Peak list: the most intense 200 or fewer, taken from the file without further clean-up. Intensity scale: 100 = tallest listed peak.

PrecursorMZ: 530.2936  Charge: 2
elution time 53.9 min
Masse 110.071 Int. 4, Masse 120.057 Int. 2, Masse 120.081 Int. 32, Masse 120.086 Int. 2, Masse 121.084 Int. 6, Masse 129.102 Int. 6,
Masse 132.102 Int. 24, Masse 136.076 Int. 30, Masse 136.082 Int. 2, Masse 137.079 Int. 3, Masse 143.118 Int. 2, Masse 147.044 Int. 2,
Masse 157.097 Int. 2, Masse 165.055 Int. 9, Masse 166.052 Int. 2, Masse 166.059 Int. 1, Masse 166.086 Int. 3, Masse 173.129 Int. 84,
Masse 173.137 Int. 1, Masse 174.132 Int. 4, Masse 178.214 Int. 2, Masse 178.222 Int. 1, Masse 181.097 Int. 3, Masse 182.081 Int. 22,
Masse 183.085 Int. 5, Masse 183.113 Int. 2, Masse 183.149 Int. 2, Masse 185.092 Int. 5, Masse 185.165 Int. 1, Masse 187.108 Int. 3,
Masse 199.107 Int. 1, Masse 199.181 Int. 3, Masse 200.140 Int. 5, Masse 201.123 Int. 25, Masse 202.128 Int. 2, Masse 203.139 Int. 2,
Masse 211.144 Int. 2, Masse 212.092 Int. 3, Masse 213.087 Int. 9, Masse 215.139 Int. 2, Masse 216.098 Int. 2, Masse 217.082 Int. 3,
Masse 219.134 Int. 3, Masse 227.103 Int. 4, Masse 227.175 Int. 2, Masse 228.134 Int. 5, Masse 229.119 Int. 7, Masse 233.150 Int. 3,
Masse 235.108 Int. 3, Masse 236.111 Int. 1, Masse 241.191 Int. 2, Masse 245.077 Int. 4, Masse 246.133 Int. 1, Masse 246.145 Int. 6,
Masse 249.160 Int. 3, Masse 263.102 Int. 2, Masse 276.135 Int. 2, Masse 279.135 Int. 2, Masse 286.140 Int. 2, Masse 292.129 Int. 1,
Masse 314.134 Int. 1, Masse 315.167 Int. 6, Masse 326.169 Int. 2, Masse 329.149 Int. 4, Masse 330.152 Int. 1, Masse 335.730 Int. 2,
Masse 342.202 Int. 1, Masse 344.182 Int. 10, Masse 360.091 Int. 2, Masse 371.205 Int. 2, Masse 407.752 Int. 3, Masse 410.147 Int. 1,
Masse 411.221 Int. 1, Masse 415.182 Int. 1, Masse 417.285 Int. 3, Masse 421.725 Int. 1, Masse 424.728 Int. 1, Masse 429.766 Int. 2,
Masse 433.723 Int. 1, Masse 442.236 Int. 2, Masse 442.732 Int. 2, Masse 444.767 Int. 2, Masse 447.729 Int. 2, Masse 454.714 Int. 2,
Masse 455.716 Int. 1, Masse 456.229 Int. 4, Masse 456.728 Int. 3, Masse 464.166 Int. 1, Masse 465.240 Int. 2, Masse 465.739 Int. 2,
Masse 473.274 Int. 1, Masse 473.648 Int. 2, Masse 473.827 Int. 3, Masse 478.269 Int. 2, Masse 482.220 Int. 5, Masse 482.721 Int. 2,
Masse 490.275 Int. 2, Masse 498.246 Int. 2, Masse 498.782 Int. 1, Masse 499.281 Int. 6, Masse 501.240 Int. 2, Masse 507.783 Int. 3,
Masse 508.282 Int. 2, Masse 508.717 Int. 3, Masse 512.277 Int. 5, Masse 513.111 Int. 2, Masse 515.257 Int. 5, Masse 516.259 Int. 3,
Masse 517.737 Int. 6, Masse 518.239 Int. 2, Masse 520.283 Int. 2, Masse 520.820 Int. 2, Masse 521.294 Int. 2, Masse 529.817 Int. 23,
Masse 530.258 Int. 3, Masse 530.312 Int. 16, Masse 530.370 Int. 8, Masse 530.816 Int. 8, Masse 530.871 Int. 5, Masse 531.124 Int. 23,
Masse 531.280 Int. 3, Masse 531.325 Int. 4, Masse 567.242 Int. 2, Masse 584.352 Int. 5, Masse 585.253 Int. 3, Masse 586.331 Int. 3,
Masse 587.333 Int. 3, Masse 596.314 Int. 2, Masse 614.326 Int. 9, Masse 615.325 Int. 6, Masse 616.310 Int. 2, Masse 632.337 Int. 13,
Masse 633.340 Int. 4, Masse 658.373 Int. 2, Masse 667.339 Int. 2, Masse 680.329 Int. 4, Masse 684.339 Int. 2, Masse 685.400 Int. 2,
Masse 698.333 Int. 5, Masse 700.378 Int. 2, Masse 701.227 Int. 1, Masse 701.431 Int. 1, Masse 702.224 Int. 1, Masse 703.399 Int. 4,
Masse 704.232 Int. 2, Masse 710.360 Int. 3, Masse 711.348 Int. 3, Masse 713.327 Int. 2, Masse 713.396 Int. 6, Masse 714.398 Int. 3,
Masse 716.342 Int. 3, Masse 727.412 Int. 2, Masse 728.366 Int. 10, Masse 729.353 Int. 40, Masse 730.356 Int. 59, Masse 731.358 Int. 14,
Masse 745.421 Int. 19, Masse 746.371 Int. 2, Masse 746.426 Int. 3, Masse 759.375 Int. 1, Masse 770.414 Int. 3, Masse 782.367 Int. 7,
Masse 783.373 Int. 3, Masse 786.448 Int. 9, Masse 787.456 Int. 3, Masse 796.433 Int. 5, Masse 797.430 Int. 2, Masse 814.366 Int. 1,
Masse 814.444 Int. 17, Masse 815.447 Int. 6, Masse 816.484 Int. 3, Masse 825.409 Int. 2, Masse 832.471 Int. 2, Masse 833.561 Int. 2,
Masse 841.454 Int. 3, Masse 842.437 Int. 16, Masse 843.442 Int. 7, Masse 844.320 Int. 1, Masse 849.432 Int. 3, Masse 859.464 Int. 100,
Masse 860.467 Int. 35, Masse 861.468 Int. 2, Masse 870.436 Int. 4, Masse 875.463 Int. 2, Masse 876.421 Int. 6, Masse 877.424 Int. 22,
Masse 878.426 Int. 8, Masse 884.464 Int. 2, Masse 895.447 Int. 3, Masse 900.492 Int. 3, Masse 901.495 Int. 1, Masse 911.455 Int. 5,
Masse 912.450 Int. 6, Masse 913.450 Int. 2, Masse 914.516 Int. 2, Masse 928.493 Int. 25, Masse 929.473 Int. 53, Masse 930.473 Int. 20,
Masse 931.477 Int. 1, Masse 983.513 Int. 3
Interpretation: SLNLRETNL, 0.99
Modified residues: none
Monoisotopic mass: 1058.5720 Da
Precursor error: +0.6 ppm
Intensity explained: 39%
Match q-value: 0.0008
Source protein: Vimentin (VIM, P08670)
Residues whose order the peaks leave open: S1-L2
Assigned peaks:
132.102  y1
246.145  y2
632.337  y5
745.421  y6
859.464  y7
201.123  b2
315.167  b3
584.352  b5
713.396  b6
814.444  b7
928.493  b8
228.134  y2-H2O
229.119  y2-NH3
614.326  y5-H2O
727.412  y6-H2O
841.454  y7-H2O
842.437  y7-NH3
421.725  y7-NH3^2
478.269  y8-NH3^2
183.113  b2-H2O
411.221  b4-NH3
796.433  b7-H2O
911.455  b8-NH3
456.229  b8-NH3^2
173.129  a2
685.400  a6
786.448  a7
900.492  a8
521.294  prec-H2O^2
216.098  internal TN
501.240  internal RETN
174.132  a2 iso1
202.128  b2 iso1
456.728  b8-NH3^2 iso1
615.325  y5-H2O iso1
633.340  y5 iso1
714.398  b6 iso1
746.426  y6 iso1
787.456  a7 iso1
797.430  b7-H2O iso1
815.447  b7 iso1
843.442  y7-NH3 iso1
860.467  y7 iso1
861.468  y7 iso2
901.495  a8 iso1

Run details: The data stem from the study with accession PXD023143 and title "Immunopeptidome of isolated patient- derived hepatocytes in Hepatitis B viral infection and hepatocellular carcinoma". The biological material was derived from Homo sapiens. The sample: extract: HLA-I bound peptides (immunoprecipitation). Peptides analyzed as is, no protease digest. Instrument and fragmentation method: Orbitrap Fusion Lumos, HCD.